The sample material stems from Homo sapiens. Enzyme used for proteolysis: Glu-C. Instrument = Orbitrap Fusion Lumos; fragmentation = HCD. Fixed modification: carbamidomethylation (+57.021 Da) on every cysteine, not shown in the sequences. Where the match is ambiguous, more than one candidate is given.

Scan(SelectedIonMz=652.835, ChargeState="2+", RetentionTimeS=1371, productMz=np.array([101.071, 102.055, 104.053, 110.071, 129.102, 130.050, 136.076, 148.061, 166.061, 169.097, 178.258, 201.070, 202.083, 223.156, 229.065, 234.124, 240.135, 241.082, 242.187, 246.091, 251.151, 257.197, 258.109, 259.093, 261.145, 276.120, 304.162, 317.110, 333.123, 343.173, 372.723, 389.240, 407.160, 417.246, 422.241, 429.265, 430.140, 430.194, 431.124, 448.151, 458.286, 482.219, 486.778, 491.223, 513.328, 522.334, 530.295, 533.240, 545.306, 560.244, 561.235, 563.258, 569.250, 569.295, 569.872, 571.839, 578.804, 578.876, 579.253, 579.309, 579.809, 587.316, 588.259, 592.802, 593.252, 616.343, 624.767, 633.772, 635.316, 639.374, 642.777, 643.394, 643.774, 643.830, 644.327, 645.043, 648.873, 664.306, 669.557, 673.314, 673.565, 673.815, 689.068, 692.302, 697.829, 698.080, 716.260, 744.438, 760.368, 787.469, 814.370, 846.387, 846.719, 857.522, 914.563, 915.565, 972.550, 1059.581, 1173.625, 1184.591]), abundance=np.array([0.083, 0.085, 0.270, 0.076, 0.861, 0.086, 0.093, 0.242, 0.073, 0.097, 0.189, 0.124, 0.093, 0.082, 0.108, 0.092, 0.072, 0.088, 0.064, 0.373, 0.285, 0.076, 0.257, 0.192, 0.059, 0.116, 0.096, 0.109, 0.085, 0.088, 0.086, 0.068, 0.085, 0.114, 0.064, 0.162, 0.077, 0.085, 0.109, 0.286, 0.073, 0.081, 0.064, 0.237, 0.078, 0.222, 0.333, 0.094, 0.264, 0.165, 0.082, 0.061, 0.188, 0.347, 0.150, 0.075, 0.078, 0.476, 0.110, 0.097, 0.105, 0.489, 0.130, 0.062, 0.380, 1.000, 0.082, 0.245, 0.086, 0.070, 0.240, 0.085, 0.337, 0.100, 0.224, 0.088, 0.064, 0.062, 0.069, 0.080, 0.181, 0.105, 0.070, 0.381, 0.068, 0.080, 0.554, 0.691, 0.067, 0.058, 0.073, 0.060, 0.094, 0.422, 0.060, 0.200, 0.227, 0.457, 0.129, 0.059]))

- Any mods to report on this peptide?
  The answer is no.

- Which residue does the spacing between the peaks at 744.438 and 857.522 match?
  Taking the difference yields 113.084, in agreement with leucine or isoleucine (L/I), residue mass 113.084.

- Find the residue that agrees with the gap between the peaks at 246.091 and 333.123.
  The gap is 87.032, which matches serine (S), residue mass 87.032.

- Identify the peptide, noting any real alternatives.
  1) MNSDLKAQLRE (high, 99%)

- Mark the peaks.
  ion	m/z
Imm-Q	101.071
Imm-E	102.055
Imm-M	104.053
y1-H2O	130.050
y1	148.061
b2-NH3	229.065
b2	246.091
y2	304.162
int NSD	317.110
b3	333.123
y6++	372.723
y3	417.246
y7++	429.265
b4-H2O	430.140
int NSDL	430.194
b4-NH3	431.124
b4	448.151
y8++	486.778
y9++	530.295
a5	533.240
y4	545.306
b5	561.235
y10-NH3++	578.804
b10++	579.309
b10++ M+1	579.809
y10++	587.316
y5	616.343
p-H2O++	643.830
p-NH3++	644.327
y6	744.438
b7	760.368
y7	857.522
y8	972.550
y9	1059.581
y10	1173.625

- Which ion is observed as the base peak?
  m/z: 616.343 | Ion: y5 | Description: the last 5 residues (AQLRE), charge 1+